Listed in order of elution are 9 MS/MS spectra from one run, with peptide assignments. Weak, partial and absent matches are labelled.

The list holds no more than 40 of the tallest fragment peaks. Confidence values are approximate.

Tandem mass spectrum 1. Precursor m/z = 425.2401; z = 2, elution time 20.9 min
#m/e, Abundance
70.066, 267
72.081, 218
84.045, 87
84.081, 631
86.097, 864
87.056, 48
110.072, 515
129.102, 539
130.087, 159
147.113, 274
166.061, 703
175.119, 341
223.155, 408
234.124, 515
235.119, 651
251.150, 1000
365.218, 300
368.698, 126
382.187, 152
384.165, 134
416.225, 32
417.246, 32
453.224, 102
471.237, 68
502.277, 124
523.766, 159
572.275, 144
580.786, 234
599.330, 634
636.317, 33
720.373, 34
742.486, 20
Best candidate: LHPHFAK - 0.90
Theoretical neutral mass: 848.4657 Da
Cleavages seen: 5 of 6
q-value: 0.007
Fragment ions: y1 147.113 | y3 365.218 | y4 502.277 | y5 599.330 | y6^2 368.698 | b2 251.150 | y1-18 129.102 | y1-17 130.087 | a2 223.155 | internal-HP 235.119 | internal-PHF 382.187 | internal-PHFA 453.224 | imm P 70.066 | imm K-17 84.081 | imm L/I 86.097 | imm H 110.072

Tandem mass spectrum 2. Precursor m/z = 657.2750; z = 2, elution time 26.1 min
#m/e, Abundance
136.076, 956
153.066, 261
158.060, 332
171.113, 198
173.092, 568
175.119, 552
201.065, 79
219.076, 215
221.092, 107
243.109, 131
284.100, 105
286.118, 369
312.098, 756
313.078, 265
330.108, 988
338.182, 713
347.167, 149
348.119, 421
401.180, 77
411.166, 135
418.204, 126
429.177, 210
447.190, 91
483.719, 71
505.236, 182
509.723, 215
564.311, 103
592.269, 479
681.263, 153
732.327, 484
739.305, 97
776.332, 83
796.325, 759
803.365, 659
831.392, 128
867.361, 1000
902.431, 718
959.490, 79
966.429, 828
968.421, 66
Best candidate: unassigned

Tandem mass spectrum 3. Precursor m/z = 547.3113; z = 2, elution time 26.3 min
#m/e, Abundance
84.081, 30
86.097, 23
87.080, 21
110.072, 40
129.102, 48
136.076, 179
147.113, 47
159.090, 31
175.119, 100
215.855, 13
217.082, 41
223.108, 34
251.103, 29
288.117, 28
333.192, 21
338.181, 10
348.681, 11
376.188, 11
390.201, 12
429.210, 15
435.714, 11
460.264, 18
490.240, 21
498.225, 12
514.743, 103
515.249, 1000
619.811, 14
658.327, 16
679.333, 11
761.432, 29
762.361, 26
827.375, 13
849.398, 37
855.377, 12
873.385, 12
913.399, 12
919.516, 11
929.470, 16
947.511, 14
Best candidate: not identified

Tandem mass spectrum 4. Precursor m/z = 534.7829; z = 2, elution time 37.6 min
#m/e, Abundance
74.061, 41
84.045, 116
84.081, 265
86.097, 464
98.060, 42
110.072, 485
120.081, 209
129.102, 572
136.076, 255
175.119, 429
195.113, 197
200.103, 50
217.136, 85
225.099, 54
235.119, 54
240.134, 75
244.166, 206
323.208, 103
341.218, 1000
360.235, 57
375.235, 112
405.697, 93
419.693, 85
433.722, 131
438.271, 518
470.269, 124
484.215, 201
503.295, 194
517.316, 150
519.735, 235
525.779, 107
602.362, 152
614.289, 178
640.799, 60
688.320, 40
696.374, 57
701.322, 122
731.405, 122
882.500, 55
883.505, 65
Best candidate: none found
Seems to contain ions of: RGPTSDSHEALEKEVQSLR [z=4] - y1 175.119 | y3 375.235 | y4 503.295 | y5 602.362 | b6 614.289 | b7 701.322 | y6 731.405

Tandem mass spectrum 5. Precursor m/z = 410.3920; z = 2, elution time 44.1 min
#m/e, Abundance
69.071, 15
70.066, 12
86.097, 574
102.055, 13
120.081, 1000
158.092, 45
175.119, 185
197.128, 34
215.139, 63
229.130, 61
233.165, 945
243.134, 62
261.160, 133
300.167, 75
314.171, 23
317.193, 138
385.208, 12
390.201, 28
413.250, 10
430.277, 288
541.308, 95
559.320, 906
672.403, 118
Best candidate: none found
Seems to contain ions of: FIEIAAR [z=2] - y1 175.119 | b2 261.160 | y3 317.193 | b3 390.201 | y4 430.277 | y5 559.320 | y6 672.403

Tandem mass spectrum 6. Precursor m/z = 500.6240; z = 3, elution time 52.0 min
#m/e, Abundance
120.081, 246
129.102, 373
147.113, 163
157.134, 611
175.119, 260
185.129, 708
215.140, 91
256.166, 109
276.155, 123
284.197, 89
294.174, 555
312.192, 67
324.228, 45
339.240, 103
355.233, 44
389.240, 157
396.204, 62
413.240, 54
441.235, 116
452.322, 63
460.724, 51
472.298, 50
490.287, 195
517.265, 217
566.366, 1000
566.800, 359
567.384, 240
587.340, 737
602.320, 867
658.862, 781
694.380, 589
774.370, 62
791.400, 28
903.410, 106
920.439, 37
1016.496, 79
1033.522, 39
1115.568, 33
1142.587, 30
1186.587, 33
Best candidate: no reliable match

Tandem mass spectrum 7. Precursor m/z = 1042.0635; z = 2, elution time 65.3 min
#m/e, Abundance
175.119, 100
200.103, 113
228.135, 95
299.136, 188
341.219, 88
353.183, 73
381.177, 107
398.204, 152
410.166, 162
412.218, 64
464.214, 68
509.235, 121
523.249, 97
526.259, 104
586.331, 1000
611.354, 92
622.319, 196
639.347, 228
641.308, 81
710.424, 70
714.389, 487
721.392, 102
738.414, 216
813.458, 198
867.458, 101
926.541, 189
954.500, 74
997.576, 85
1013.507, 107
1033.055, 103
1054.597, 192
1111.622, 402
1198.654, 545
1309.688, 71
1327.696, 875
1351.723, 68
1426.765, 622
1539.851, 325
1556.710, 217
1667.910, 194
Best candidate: no peptide assigned

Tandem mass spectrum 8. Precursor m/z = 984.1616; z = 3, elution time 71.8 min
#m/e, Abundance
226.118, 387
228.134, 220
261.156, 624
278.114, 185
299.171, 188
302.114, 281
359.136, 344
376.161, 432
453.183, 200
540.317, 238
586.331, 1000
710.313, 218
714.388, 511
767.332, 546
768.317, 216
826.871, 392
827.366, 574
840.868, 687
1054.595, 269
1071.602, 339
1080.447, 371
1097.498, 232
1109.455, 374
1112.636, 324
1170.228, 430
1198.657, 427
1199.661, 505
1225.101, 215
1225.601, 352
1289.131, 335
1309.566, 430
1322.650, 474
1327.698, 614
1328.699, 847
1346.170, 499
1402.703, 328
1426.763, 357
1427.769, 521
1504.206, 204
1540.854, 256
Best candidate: TSMTEEYRVPDGMVGLIIGRGGEQINK - 0.90
Theoretical neutral mass: 2949.4688 Da
Cleavages seen: 8 of 26
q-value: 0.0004
Fragment ions: y2 261.156 | y10 1071.602 | b9 1097.498 | b11 1309.566 | b15^2 827.366 | b23^2 1225.101 | b24^2 1289.131 | b26^2 1402.703 | b3-18 302.114 | b23^2 isotope 1225.601

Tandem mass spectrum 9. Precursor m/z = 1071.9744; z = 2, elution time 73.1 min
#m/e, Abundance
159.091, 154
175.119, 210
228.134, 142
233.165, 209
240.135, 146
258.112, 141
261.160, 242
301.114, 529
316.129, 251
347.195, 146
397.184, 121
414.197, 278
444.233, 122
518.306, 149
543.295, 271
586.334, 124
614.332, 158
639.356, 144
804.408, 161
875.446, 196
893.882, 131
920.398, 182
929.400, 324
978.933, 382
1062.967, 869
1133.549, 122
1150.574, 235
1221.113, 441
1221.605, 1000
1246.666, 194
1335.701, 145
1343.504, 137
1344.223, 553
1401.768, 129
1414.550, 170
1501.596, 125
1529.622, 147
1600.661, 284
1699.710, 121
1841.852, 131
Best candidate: no peptide assigned

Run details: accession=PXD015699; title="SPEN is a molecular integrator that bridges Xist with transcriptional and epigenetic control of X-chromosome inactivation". Origin (species): Mus musculus. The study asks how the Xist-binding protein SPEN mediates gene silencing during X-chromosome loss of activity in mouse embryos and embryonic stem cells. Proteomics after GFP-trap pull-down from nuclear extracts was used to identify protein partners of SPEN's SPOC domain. Recorded for this sample: material: nuclear extract; extract: GFP-trap immunoprecipitate. The proteins underwent trypsin digestion. Instrument used: Q Exactive HF-X. Fragmentation used: HCD.